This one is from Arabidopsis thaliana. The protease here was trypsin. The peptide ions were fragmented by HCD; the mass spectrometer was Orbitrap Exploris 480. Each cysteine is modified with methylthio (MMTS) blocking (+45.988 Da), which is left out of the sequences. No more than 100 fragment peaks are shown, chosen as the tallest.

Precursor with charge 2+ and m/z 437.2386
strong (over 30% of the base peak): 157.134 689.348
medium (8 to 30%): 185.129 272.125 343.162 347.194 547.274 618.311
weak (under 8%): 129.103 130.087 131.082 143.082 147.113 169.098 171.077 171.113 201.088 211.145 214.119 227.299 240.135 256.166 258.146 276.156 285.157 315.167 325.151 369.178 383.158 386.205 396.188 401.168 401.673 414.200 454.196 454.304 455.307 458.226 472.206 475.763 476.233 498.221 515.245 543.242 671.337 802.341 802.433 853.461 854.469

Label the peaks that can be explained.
{"157.134": "a2", "689.348": "y7", "185.129": "b2", "618.311": "y6", "547.274": "y5", "347.194": "y3", "343.162": "internal AAAE", "272.125": "internal AAE", "147.113": "y1", "276.156": "y2", "201.088": "internal AE", "129.103": "y1-H2O", "143.082": "internal AA", "476.233": "y4", "214.119": "internal AAA", "256.166": "b3", "258.146": "y2-H2O", "130.087": "y1-NH3", "458.226": "y4-H2O", "671.337": "y7-H2O", "401.168": "internal AEAE", "802.433": "y8"}

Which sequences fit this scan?
1. AIAAAEAEK, secure, 99%

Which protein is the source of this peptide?
Alanine aminotransferase 1, mitochondrial (ALAAT1, F4I7I0), residues 470 to 478 (not unique: other genes encoding it, 6).

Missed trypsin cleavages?
Missed cleavages: none.